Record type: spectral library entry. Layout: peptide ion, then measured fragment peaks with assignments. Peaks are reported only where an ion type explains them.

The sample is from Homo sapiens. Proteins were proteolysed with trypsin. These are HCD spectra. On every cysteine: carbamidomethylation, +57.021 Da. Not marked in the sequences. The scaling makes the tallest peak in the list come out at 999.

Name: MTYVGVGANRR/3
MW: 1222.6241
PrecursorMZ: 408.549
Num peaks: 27
112.0878 63 immonium R-NH3
129.0667 63 int GA
129.1026 540 int VG-CO
136.0760 624 immonium Y
157.0974 162 int VG
157.1090 58 y1-H2O
158.0930 62 y1-NH3
175.1193 410 y1
205.1010 220 a2
233.0959 86 b2
237.1233 184 int TY-CO
265.1194 131 int TY
320.1617 46 int YVG
365.2098 394 y7++
378.1490 31 b3-H2O
399.2081 59 int GANR
406.2328 55 y8-NH3++
414.7438 385 y8++
496.2760 999 y9++
499.2698 46 y4-NH3
537.7969 55 y10-H2O++
538.2878 63 y10-NH3++
546.7999 917 y10++
556.2915 262 y5-NH3
712.3843 192 y7-NH3
729.4163 109 y7
811.4509 49 y8-NH3
ID confidence: secure, 98%

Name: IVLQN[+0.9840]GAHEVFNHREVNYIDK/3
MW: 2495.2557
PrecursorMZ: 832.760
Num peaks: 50
101.0712 57 immonium Q
110.0714 46 immonium H
129.1023 76 y1-H2O
130.0863 77 y1-NH3
136.0758 29 immonium Y
147.1127 124 y1
185.1648 999 a2
213.1597 989 b2
242.1498 187 int LQ
244.0930 24 int QN[+0.9840]
244.1297 20 y2-H2O
262.1396 198 y2
326.2438 141 b3
341.2183 40 int VLQ
357.1768 59 int LQN[+0.9840]
375.2236 45 y3
454.3025 27 b4
456.2451 19 int VLQN[+0.9840]
538.2886 29 y4
569.3321 20 b5
652.3317 39 y5
717.8611 32 y11++
724.3466 83 y18+++
762.0421 422 y19+++
767.3924 31 y12++
767.8903 43 y12++ iso1
795.0659 84 y20+++
826.7489 21 parent-H2O+++
827.0850 54 parent-NH3+++
900.4422 111 y14++
935.9606 46 y15++
955.4559 66 y16-H2O++
964.4749 289 y16++
1012.9831 100 y17-H2O++
1013.4766 161 y17-NH3++
1021.9895 651 y17++
1061.5143 47 b18++
1077.0138 72 y18-H2O++
1077.5068 269 y18-NH3++
1086.0168 153 y18++
1118.0612 24 b19++
1133.5503 34 y19-H2O++
1134.0546 88 y19-NH3++
1142.5582 343 y19++
1173.5985 21 y9
1175.5830 29 b20++
1192.1012 30 y20++
1287.6307 19 y10
1288.6261 21 y10 iso1
1434.7245 26 y11
ID confidence: secure, 99%